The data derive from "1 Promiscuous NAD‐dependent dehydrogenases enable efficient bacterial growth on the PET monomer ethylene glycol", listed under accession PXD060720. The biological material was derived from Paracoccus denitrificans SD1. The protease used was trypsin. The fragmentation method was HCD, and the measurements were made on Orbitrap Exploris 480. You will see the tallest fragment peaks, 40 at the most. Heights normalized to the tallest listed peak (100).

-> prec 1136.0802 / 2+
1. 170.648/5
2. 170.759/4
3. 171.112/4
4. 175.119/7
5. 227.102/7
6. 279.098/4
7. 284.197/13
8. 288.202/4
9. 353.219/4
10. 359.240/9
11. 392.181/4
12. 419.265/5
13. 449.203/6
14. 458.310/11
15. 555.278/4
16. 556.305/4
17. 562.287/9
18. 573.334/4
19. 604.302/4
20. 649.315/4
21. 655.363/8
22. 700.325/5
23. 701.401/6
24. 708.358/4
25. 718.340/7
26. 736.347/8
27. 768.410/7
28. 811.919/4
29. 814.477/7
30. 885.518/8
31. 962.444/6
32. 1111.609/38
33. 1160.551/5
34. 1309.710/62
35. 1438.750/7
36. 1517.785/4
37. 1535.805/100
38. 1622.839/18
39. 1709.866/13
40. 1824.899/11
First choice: LGLYDSSPEPTPEALQDVALR (near certain)
Modified residues: none
Formula: C100H159N25O35
Mass error: +1.2 ppm
Bonds covered: 17 of 20
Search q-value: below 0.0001
Protein match: Peptidase U62, modulator of DNA gyrase (Pden_2687, A1B5I0)
Precursor neutral mass: 2270.146 Da
Order not fixed by the main ion series: L1-G2, P10-T11, P12-E13
Annotated peaks:
1. 170.648/5 = ?
2. 170.759/4 = ?
3. 171.112/4 = b2
4. 175.119/7 = y1
5. 227.102/7 = int. PE
6. 279.098/4 = int. YD
7. 284.197/13 = b3
8. 288.202/4 = y2
9. 353.219/4 = ?
10. 359.240/9 = y3
11. 392.181/4 = int. LYD
12. 419.265/5 = ?
13. 449.203/6 = int. GLYD
14. 458.310/11 = y4
15. 555.278/4 = ?
16. 556.305/4 = y10²⁺
17. 562.287/9 = b5
18. 573.334/4 = y5
19. 604.302/4 = ?
20. 649.315/4 = b6
21. 655.363/8 = y12²⁺
22. 700.325/5 = ?
23. 701.401/6 = y6
24. 708.358/4 = a7
25. 718.340/7 = b7-H2O
26. 736.347/8 = b7
27. 768.410/7 = y14²⁺
28. 811.919/4 = y15²⁺
29. 814.477/7 = y7
30. 885.518/8 = y8
31. 962.444/6 = b9
32. 1111.609/38 = y10
33. 1160.551/5 = b11
34. 1309.710/62 = y12
35. 1438.750/7 = y13
36. 1517.785/4 = y14-H2O
37. 1535.805/100 = y14
38. 1622.839/18 = y15
39. 1709.866/13 = y16
40. 1824.899/11 = y17